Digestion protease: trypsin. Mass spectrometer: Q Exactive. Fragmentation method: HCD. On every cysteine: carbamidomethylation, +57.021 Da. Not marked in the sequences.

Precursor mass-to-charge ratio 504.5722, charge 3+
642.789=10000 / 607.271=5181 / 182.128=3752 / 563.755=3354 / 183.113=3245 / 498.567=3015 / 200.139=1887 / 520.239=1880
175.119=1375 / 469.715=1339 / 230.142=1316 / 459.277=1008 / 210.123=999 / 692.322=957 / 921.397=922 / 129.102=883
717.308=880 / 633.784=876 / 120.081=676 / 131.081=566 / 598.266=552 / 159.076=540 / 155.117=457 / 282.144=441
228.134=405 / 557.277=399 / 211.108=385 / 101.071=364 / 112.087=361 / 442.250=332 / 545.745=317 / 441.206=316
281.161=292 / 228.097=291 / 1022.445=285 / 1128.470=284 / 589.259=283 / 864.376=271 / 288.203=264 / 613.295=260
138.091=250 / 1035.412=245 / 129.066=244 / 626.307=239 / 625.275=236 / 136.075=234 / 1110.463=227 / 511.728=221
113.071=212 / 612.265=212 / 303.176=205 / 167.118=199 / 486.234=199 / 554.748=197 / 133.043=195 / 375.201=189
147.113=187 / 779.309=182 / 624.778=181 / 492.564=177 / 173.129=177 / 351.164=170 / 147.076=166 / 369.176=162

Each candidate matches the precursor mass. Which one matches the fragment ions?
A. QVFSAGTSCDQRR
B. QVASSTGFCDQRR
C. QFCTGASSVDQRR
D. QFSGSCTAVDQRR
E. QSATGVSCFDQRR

Answer: B

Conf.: 99%
Fragment ions:
| m/z | ion |
|---|---|
| 175.119 | y1 |
| 459.277 | y3 |
| 230.142 | y3^2 |
| 441.206 | y6^2 |
| 469.715 | y7^2 |
| 520.239 | y8^2 |
| 563.755 | y9^2 |
| 607.271 | y10^2 |
| 642.789 | y11^2 |
| 692.322 | y12^2 |
| 228.134 | b2 |
| 442.250 | y3-NH3 |
| 557.277 | y4-NH3 |
| 717.308 | y5-NH3 |
| 864.376 | y6-NH3 |
| 921.397 | y7-NH3 |
| 1022.445 | y8-NH3 |
| 511.728 | y8-NH3^2 |
| 554.748 | y9-H2O^2 |
| 598.266 | y10-H2O^2 |
| 633.784 | y11-H2O^2 |
| 210.123 | b2-H2O |
| 211.108 | b2-NH3 |
| 281.161 | b3-H2O |
| 282.144 | b3-NH3 |
| 369.176 | b4-NH3 |
| 613.295 | b7-H2O |
| 1035.412 | b10-H2O |
| 101.071 | a1 |
| 200.139 | a2 |
| 498.567 | parent-H2O^3 |
| 131.081 | AS-CO internal |
| 159.076 | AS internal |
| 112.087 | immonium R-NH3 |
| 120.081 | immonium F |
| 133.043 | immonium C(cam) |